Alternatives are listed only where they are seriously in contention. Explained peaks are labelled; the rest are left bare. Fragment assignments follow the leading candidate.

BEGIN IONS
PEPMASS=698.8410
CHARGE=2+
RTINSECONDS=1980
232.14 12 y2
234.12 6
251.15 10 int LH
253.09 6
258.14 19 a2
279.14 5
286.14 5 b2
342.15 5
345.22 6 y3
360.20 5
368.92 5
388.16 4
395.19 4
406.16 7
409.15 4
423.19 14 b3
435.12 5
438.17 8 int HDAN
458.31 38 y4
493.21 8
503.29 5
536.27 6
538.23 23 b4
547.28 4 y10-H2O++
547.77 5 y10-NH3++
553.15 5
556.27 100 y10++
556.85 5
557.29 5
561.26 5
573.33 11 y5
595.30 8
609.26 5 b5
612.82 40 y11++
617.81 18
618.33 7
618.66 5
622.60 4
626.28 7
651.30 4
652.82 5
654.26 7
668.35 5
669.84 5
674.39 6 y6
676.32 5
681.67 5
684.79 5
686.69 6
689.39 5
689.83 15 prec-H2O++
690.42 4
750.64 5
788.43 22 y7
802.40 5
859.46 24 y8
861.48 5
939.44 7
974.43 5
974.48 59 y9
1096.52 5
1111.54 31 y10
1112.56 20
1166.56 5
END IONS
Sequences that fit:
1. (+57.02)-DLHDANTDLIGR, 0.90
Theoretical neutral mass: 1395.6743 Da | Mass error: -4.9 ppm | Cleavages seen: 10 of 11 | Protein: Monocarboxylate transporter 1 (SLC16A1, P53985) | Position in protein: 225-236 | Protein's organism: Homo sapiens | Observed mass: 1395.667 Da

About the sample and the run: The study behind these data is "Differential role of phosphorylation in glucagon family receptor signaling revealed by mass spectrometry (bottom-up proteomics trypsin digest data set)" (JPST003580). Organism(s): Homo sapiens. The study asks which C-terminal tail residues of glucagon-family class B1 GPCRs (GCGR, GIPR, GLP-1R) become phosphorylated after agonist stimulation. In this bottom-up dataset, HEK293-derived cells transiently expressing FLAG-tagged GCGR or GIPR were stimulated for 10 min with 1 µM native peptide agonist or DMSO vehicle. In a further GCGR experiment, cells were treated with a biotinylated agonist or antagonist and the receptor was enriched on streptavidin. Receptors were immunoprecipitated or enriched and digested with trypsin for phosphopeptide quantification. Proteins were digested with trypsin.